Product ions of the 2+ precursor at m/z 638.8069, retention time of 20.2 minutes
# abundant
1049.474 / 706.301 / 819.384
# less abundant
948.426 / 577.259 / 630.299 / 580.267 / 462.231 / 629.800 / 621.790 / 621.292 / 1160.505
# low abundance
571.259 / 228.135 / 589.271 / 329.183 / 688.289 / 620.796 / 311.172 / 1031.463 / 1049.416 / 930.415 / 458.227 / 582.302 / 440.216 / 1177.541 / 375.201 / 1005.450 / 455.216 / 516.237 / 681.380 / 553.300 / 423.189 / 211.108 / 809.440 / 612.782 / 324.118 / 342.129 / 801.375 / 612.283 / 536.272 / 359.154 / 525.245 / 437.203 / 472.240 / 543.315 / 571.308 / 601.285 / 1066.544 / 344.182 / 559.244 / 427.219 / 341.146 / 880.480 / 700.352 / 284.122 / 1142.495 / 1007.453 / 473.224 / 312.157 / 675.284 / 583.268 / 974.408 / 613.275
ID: VQTELEDSAER
Confidence: high
Next best: none close
Elemental formula: C51H85N15O23
Error: +3.9 ppm
Share of listed intensity explained: 83%
Bond coverage: 8 of 10
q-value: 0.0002
Order taken from the database: A9-R11
Explained peaks: y9 at 1049.474, y6 at 706.301, y7 at 819.384, y8 at 948.426, y5 at 577.259, precursor-NH3^2 at 630.299, y10-H2O^2 at 580.267, y4 at 462.231, precursor-H2O^2 at 629.800, y10-NH3 at 1160.505, b2 at 228.135, y10^2 at 589.271, b3 at 329.183, y6-H2O at 688.289, b3-H2O at 311.172, y9-H2O at 1031.463, y8-H2O at 930.415, b4 at 458.227, b4-H2O at 440.216, y10 at 1177.541, y3 at 375.201, y9-H2O^2 at 516.237, b5-H2O at 553.300, b2-NH3 at 211.108, y7-H2O at 801.375, int. QTE at 359.154, y9^2 at 525.245, int. QTEL at 472.240, a5 at 543.315, b5 at 571.308, int. TEL at 344.182, y5-H2O at 559.244, int. QTE-H2O at 341.146, b6 at 700.352, int. TELE at 473.224, b3-NH3 at 312.157
Probable second peptide in the scan: LPDAAQGAQHIR (2+), giving y6 at 681.380, y7 at 809.440, y8 at 880.480, y10 at 1066.544

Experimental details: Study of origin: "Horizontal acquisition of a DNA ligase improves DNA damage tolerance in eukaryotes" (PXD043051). Origin (species): Adineta vaga. Experimental condition: material: whole animal soluble protein extract. Peptides were generated by digestion with trypsin. Mass spectrometer: timsTOF Pro.